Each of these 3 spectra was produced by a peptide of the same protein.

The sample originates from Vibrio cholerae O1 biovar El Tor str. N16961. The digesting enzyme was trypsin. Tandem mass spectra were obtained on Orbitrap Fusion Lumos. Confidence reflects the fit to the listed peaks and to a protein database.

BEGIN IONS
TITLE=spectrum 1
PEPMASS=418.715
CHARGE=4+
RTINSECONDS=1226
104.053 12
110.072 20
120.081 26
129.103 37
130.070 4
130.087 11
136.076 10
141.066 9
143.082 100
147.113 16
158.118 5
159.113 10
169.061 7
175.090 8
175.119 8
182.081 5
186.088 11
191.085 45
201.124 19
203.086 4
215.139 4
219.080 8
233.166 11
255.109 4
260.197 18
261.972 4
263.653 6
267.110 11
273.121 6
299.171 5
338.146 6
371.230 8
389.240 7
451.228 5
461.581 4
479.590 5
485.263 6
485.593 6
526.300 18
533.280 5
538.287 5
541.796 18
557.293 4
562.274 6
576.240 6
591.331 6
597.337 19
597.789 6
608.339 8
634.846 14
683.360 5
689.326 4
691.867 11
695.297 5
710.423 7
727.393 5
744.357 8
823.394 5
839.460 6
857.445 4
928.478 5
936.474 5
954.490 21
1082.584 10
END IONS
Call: SMANSVKDELAHELK (99%)
Matched peaks:
ion	m/z
a2	191.085
y1-H2O	129.103
y8	954.490
imm. H	110.072
y5	597.337
y9++	541.796
y4	526.300
y2	260.197
y1	147.113
y11++	634.846
imm. M	104.053
internal-HE	267.110
y12++	691.867
internal-AN	186.088
y1-NH3	130.087
y9	1082.584
internal-MA-CO	175.090
y3-H2O	371.230
b2	219.080
y3	389.240
y6	710.423
internal-AHE	338.146
y7	839.460
y13+++ isotope	485.593
y10++	591.331
y13+++	485.263
internal-ANS	273.121
y4++	263.653
y9-NH3++	533.280
y13++	727.393
y8-H2O	936.474
y12-NH3++	683.360
y5++	299.171
internal-ELAH	451.228
internal-ANS-H2O	255.109
internal-MA	203.086
y12+++	461.581

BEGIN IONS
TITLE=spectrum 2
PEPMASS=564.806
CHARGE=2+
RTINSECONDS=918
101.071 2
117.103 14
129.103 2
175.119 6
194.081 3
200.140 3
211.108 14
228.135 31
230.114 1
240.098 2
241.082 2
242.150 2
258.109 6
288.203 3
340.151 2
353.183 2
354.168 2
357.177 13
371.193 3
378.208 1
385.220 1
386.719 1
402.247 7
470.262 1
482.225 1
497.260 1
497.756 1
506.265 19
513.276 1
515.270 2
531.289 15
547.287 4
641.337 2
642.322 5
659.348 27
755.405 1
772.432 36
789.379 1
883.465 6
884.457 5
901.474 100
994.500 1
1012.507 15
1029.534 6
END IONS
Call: VQELQENLR (99%)
Matched peaks:
ion	m/z
y7	901.474
y6	772.432
b2	228.135
y5	659.348
y8-H2O++	506.265
y4	531.289
y8-NH3	1012.507
b2-NH3	211.108
b3	357.177
y3	402.247
y7-H2O	883.465
y8	1029.534
y1	175.119
internal-QE	258.109
y5-NH3	642.322
internal-QEL	371.193
a2	200.140
y2	288.203
b3-NH3	340.151
internal-QEL-H2O	353.183
y5-H2O	641.337
internal-LQ	242.150
internal-QE-H2O	240.098
y8++	515.270
imm. Q	101.071
internal-QE-CO	230.114
b4	470.262
y6-NH3	755.405
y6++	386.719
y3-NH3	385.220
y6-NH3++	378.208
y4-H2O	513.276

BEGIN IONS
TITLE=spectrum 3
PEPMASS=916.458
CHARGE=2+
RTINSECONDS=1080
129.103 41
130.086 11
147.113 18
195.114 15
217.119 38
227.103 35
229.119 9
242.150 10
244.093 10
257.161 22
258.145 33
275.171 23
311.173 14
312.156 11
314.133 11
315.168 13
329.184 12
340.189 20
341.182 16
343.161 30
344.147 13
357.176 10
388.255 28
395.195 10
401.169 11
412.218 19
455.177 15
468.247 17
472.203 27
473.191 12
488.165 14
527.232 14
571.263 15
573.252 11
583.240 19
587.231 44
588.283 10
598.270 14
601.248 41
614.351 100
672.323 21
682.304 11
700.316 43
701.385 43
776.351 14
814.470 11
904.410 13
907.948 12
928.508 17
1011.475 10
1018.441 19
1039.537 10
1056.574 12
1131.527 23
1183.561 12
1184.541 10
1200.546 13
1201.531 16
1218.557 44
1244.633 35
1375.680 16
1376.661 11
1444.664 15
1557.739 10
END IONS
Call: KAEQMGMQNLSPELQK (99%)
Matched peaks:
ion	m/z
y5	614.351
b11	1218.557
y6	701.385
y1-H2O	129.103
y11	1244.633
internal-PE	227.103
y2-NH3	258.145
y3	388.255
y2	275.171
b10	1131.527
y2-H2O	257.161
internal-PEL	340.189
internal-NLSP	412.218
b9	1018.441
y1	147.113
internal-PELQ	468.247
y8	928.508
y12	1375.680
b11-NH3	1201.531
b5-NH3	571.263
b13	1444.664
b7	776.351
b3-H2O	311.173
b8	904.410
b11-H2O	1200.546
internal-NLS	315.168
b3	329.184
y9	1056.574
prec-NH3++	907.948
b3-NH3	312.156
internal-SPE	314.133
y7	814.470
y1-NH3	130.086
y9-NH3	1039.537
internal-LQ	242.150
b14	1557.739
b5	588.283

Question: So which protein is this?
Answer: Sec-independent protein translocase protein TatB (tatB, P57063).

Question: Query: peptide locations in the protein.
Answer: SMANSVKDELAHELK (41-55), VQELQENLR (56-64), KAEQMGMQNLSPELQK (65-80).

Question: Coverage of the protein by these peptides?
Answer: 40 of 133 amino acid residues (30%).